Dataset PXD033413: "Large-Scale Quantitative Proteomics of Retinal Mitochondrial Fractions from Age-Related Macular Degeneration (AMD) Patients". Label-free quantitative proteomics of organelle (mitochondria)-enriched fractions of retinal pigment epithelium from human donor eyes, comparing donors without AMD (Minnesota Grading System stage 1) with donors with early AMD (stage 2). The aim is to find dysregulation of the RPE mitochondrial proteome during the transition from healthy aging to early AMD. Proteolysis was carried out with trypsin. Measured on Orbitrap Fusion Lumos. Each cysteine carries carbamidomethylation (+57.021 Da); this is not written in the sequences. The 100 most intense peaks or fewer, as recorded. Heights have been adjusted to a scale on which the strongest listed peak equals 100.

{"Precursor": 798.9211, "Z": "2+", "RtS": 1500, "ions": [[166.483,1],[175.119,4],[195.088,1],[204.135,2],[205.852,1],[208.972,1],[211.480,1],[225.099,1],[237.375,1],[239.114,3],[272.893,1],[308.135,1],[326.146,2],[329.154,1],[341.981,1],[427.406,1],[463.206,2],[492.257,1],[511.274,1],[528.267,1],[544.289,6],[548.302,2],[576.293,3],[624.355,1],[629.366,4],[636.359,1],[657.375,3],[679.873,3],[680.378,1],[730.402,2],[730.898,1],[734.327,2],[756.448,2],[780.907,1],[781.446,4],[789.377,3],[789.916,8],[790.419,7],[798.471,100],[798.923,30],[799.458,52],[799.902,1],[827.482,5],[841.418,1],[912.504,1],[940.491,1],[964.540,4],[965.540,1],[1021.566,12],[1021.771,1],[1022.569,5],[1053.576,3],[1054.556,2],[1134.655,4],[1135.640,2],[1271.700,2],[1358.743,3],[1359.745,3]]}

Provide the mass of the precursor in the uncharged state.
1595.828 Da, obtained as 2 × (m/z − 1.00728).

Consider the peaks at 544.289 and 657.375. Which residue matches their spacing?
They sit 113.086 apart, and that matches leucine or isoleucine (L/I) (residue mass 113.084).

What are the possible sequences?
1. HTSHLGHAVLPSNAR (confident, 99%)

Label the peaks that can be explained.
{"175.119": "y(1)", "195.088": "int. GH", "225.099": "int. SH", "239.114": "b(2)", "308.135": "b(3)-H2O", "326.146": "b(3)", "463.206": "b(4)", "511.274": "y(10)^2+", "544.289": "y(5)", "548.302": "a(5)", "576.293": "b(5)", "636.359": "y(12)^2+", "657.375": "y(6)", "679.873": "y(13)^2+", "680.378": "y(13)^2+ isotope", "730.402": "y(14)^2+", "730.898": "y(14)^2+ isotope", "756.448": "y(7)", "789.916": "p-H2O^2+", "790.419": "p-H2O^2+ isotope", "827.482": "y(8)", "841.418": "b(8)", "940.491": "b(9)", "964.540": "y(9)", "965.540": "y(9) isotope", "1021.566": "y(10)", "1022.569": "y(10) isotope", "1053.576": "b(10)", "1134.655": "y(11)", "1271.700": "y(12)", "1358.743": "y(13)", "1359.745": "y(13) isotope"}

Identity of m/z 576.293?
The signal at m/z 576.293 is annotated b(5): the first 5 residues (HTSHL), charge 1+.

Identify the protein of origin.
Protein sprouty homolog 1 (SPRY1, O43609), residues 93 to 107.

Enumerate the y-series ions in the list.
y1, y5, y6, y7, y8, y9, y10, y11, y12, y13 and y14.